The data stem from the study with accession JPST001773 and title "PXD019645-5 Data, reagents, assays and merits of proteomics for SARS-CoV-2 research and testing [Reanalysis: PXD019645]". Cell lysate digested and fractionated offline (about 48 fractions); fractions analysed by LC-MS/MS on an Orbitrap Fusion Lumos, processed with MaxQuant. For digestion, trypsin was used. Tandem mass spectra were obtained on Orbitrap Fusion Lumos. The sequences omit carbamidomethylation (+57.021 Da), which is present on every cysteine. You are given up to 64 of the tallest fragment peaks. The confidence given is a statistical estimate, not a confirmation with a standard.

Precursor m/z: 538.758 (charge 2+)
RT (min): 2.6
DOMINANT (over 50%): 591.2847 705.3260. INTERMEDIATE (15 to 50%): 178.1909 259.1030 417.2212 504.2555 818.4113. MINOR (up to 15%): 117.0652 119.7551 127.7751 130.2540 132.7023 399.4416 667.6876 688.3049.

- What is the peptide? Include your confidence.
  GSNLNSSGANR (0.99)

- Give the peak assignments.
  117.0652 = a2, 259.1030 = b3, 417.2212 = y4, 504.2555 = y5, 591.2847 = y6, 688.3049 = y7-NH3, 705.3260 = y7, 818.4113 = y8